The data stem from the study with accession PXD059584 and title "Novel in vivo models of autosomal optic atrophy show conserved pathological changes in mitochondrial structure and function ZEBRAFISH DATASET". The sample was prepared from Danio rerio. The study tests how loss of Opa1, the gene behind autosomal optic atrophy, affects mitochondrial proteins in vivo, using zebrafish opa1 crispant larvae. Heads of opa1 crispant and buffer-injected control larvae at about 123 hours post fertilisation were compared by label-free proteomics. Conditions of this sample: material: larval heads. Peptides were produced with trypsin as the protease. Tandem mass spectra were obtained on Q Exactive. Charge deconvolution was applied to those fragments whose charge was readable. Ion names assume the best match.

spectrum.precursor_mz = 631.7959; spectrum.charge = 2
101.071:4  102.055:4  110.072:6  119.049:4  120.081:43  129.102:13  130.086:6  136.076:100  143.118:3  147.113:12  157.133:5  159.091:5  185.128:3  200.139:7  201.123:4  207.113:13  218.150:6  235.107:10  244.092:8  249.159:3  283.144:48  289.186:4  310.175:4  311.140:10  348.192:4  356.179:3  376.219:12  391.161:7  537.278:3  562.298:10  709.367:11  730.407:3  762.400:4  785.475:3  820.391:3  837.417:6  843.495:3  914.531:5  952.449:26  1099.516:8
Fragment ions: 147.11 = y1 +K; 218.15 = y2 +A; 289.19 = y3 +A; 376.22 = y4 +S; 562.30 = y5 +W; 709.37 = y6 +F; 837.42 = y7 +Q; 952.45 = y8 +D; 1099.52 = y9 +F; 311.14 = b2 +YF; 129.10 = y1-H2O; 130.09 = y1-NH3; 200.14 = y2-H2O; 201.12 = y2-NH3; 820.39 = y7-NH3; 283.14 = a2; 244.09 = int(DQ); 391.16 = int(FDQ); 101.07 = Imm-Q; 120.08 = Imm-F; 136.08 = Imm-Y; 159.09 = Imm-W
Candidate: YFDQFWSAAK
Probability: 99%
Theoretical neutral mass: 1261.5768 Da
Explained intensity: 81%
Taxon: Danio rerio
Observed mass: 1261.577 Da
Stretches of unproven order: none